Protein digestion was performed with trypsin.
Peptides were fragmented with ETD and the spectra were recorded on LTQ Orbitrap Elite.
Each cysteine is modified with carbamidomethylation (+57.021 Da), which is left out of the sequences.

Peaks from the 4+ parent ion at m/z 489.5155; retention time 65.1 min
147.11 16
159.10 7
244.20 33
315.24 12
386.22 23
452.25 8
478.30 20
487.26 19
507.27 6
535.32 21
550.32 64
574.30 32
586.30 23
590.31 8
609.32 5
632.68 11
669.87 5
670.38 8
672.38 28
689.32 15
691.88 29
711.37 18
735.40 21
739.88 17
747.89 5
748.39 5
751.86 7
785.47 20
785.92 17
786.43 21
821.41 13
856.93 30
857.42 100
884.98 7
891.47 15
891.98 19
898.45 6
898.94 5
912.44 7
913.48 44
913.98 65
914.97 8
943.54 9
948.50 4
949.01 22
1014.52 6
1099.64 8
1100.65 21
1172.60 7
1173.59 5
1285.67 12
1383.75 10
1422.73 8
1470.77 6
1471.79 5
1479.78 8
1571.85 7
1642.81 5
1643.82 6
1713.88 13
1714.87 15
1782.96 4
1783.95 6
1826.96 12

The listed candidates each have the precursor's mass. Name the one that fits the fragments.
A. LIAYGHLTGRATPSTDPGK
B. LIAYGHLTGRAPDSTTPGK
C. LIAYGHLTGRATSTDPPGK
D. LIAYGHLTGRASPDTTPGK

LIAYGHLTGRAPDSTTPGK, labeled B. Count the c and z ions that match: 20 for A, 27 for B, 21 for C and 25 for D.

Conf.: 99%
Fragment assignments: y1 = 147.11; c2 = 244.20; c3 = 315.24; z4 = 386.22; c4 = 478.30; z5 = 487.26; z10^2+ = 507.27; c5 = 535.32; c10^2+ = 550.32; z6 = 574.30; z12^2+ = 586.30; c17^3+ = 590.31; c18^3+ = 609.32; c6 = 672.38; z7 = 689.32; c13^2+ = 691.88; z14^2+ = 711.37; c14^2+ = 735.40; z15^2+ = 739.88; c7 = 785.47; c15^2+ = 785.92; z16^2+ = 821.41; z17^2+ = 856.93; z9 = 857.42; c17^2+ = 884.98; c18^2+ = 913.48; c18^2+ M+1 = 913.98; c9 = 943.54; z10+H = 1014.52; c10 = 1099.64; z13+H = 1285.67; z14+H = 1422.73; z16+H = 1642.81; z16+H M+1 = 1643.82